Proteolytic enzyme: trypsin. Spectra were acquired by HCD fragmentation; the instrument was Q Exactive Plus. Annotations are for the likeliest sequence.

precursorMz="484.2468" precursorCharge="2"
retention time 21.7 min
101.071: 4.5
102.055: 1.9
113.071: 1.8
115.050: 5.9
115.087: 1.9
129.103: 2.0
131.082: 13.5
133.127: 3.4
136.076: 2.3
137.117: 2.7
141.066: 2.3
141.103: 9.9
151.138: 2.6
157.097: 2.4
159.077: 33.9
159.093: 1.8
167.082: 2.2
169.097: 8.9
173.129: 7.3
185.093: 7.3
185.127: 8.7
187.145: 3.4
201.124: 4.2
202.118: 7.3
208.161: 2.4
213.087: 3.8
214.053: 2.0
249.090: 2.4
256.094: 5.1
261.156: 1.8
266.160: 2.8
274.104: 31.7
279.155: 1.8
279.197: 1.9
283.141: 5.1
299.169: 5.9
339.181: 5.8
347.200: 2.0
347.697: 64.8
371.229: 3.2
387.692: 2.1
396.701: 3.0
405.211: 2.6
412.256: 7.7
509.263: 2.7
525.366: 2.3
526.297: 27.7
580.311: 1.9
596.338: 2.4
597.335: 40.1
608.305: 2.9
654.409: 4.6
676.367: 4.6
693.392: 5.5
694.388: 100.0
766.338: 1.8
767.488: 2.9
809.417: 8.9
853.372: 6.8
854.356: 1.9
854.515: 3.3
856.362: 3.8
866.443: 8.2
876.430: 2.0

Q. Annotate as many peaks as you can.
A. 185.127 -> y(1), 299.169 -> y(2), 412.256 -> y(3), 526.297 -> y(4), 597.335 -> y(5), 694.388 -> y(6), 347.697 -> y(6)++, 809.417 -> y(7), 405.211 -> y(7)++, 866.443 -> y(8), 159.077 -> b(2), 274.104 -> b(3), 580.311 -> y(5)-NH3, 339.181 -> y(6)-NH3++, 396.701 -> y(7)-NH3++, 141.066 -> b(2)-H2O, 256.094 -> b(3)-H2O, 766.338 -> b(8)-NH3, 131.082 -> a(2), 141.103 -> int(PA-CO), 169.097 -> int(PA), 185.093 -> int(DP-CO), 213.087 -> int(DP), 283.141 -> int(PAN)

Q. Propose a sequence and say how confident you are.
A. TGDPANLNR(+10) (99%)

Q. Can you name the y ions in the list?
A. y1, y2, y3, y4, y5, y6, y7 and y8.

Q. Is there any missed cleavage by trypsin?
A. Count: 0.